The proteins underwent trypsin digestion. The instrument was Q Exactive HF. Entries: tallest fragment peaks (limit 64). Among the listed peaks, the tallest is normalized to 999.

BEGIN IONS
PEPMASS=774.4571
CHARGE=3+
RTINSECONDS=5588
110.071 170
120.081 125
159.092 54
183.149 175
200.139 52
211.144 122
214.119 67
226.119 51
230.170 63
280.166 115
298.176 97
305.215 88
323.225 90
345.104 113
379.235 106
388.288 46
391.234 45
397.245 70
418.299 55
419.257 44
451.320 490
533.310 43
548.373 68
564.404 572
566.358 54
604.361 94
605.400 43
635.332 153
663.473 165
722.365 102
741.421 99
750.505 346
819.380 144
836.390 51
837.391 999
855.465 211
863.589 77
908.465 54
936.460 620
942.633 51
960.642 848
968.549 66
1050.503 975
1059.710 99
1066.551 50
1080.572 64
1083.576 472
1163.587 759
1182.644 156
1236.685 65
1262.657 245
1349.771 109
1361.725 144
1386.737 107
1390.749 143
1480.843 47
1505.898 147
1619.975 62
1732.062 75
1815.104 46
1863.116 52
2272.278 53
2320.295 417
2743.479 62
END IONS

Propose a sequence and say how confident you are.
#1 (+304.21)-NTDSDVNLVVPLSVIK(+304.21) 0.99

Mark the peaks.
451.320 y1 | 564.404 y2 | 663.473 y3 | 750.505 y4 | 863.589 y5 | 960.642 y6 | 1059.710 y7 | 419.257 b1 | 635.332 b3 | 722.365 b4 | 837.391 b5 | 936.460 b6 | 1050.503 b7 | 1163.587 b8 | 1262.657 b9 | 1361.725 b10 | 942.633 y6-H2O | 819.380 b5-H2O | 908.465 a6 | 183.149 int PL-CO | 211.144 int PL | 214.119 int VN | 280.166 int PLS-H2O | 298.176 int PLS | 397.245 int VPLS | 305.215 whole tag

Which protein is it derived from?
Cap-specific mRNA (nucleoside-2'-O-)-methyltransferase 1 (Cmtr1, Q5U2Z5), residues 471 to 486.

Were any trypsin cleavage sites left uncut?
No.